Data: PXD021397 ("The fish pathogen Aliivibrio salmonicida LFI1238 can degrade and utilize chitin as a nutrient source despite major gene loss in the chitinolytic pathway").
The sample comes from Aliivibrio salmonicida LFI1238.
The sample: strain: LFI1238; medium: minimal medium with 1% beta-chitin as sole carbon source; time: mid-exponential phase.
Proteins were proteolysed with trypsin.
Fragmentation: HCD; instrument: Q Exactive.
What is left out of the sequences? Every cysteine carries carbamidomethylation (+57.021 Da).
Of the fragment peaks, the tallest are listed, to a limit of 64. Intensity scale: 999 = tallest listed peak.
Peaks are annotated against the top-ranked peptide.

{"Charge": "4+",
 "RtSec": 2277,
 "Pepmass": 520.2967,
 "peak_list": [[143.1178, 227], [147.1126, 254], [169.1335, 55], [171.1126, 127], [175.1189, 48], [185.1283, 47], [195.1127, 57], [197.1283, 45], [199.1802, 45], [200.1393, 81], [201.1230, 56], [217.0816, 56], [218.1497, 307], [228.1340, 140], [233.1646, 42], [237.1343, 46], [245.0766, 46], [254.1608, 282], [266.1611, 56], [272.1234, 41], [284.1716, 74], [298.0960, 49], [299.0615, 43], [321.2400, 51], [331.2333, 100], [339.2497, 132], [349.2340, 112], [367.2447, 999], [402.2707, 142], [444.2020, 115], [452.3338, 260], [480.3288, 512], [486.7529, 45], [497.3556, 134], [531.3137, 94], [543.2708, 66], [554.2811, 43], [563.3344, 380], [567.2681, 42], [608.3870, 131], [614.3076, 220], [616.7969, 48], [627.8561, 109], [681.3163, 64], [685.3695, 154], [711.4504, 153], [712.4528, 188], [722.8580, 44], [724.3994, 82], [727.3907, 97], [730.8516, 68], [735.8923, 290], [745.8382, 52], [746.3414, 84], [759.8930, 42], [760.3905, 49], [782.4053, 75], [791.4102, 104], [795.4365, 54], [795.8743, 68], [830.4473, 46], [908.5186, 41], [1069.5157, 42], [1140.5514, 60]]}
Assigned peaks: [(147.1126, "y1"), (175.1189, "b3-H2O^2+"), (185.1283, "internal-AL"), (200.1393, "y2-H2O"), (201.1230, "y2-NH3"), (217.0816, "internal-TD"), (218.1497, "y2"), (237.1343, "b2-NH3"), (245.0766, "internal-DE"), (254.1608, "b2"), (266.1611, "y5^2+"), (331.2333, "y3"), (339.2497, "a3"), (349.2340, "b3-H2O"), (367.2447, "b3"), (402.2707, "y4"), (452.3338, "a4"), (480.3288, "b4"), (531.3137, "y5"), (563.3344, "y10^2+"), (608.3870, "b5"), (627.8561, "y11^2+"), (685.3695, "y12^2+"), (724.3994, "internal-PREVLE"), (735.8923, "y13^2+"), (791.4102, "y14-NH3^2+")]
Sequence: RPLLQTDEPREVLEALAK [very strong, 99%]
Modifications: none | Formula: C91H156N26O29 | Error: +2.2 ppm | Matched intensity: 62% | Protein: Shikimate kinase (aroK, B6EM43) | Position in protein: 120-137 | Species: Aliivibrio salmonicida | Precursor neutral mass: 2077.158 Da | Order not shown by the fragments: R1-P2, P9-L13